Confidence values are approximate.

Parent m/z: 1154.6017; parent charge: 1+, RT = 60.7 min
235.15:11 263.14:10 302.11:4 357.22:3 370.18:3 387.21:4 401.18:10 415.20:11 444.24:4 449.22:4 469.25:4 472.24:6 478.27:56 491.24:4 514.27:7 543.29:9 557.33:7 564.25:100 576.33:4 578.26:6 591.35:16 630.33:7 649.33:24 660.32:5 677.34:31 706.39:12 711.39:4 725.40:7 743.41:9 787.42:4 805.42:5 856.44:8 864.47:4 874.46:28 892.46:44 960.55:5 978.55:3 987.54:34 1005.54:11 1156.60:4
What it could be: {"YVWDIKSIM": "99%"}
Molecular formula: C55H83N11O14S
Calculated mass: 1153.5842 Da
Error: +8.9 ppm
Bonds covered: 7 of 8
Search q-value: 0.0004
Species: Homo sapiens
Precursor neutral mass: 1153.594 Da
Residues the ladder does not order: Y1-V2
What each peak is:
  235.15 a2
  263.14 b2
  302.11 internal WD
  401.18 internal VWD
  415.20 internal WDI
  444.24 internal DIKS
  449.22 b3
  478.27 y4
  514.27 internal VWDI
  543.29 internal WDIK
  564.25 b4
  591.35 y5
  649.33 a5
  677.34 b5
  706.39 y6
  787.42 b6-H2O
  805.42 b6
  864.47 a7
  874.46 b7-H2O
  892.46 b7
  987.54 b8-H2O
  1005.54 b8

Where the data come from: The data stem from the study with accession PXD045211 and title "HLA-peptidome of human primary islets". Species sampled: Homo sapiens. Sample details: material: pancreatic islets; clinical group: non-diabetic donor; treatment: none (untreated); extract: HLA class I-bound peptides (W6/32 immunoprecipitation). Enzyme field: none; sample not digested. The instrument used was timsTOF SCP.